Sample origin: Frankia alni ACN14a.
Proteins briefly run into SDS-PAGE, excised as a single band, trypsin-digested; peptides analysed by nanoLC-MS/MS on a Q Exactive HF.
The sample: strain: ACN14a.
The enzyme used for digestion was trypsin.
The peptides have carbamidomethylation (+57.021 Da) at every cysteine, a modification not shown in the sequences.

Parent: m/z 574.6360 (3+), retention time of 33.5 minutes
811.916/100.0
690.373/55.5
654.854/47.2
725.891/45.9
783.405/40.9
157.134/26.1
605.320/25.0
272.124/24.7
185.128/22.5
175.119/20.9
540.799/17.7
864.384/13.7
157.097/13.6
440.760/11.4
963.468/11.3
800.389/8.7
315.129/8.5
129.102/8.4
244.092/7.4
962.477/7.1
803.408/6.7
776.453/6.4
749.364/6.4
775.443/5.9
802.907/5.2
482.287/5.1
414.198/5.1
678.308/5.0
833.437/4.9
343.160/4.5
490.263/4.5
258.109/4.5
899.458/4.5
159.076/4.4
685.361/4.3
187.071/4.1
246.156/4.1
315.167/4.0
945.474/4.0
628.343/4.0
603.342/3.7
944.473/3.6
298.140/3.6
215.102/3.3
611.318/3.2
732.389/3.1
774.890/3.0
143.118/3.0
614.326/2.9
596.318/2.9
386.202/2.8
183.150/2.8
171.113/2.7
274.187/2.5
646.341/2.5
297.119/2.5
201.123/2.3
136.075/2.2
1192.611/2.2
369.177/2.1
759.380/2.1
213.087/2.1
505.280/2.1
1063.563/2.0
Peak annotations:
  175.12 y1
  246.16 y2
  482.29 y4
  440.76 y7^2+
  505.28 y8^2+
  540.80 y9^2+
  605.32 y10^2+
  654.85 y11^2+
  690.37 y12^2+
  725.89 y13^2+
  783.41 y14^2+
  811.92 y15^2+
  157.10 b2
  272.12 b3
  343.16 b4
  414.20 b5
  1063.56 y9-NH3
  1192.61 y10-NH3
  596.32 y10-H2O^2+
  646.34 y11-NH3^2+
  774.89 y14-NH3^2+
  802.91 y15-H2O^2+
  803.41 y15-NH3^2+
  129.10 a2
  315.17 a4
  386.20 a5
  143.12 int(AV-CO)
  159.08 int(DA-CO)
  171.11 int(AV)
  187.07 int(DA)
  244.09 int(GDA)
  258.11 int(DAA)
  315.13 int(GDAA)
Ranked matches: {"VGDAAVEAELREHVAR": 0.99}
PTMs: none
Calculated monoisotopic mass: 1720.8856 Da
Mass error: +0.3 ppm
Backbone bonds with an ion: 12 of 15
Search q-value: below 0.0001
Taxon: Frankia alni
Neutral mass: 1720.886 Da
Residues the ladder does not order: L10-E12, H13-V14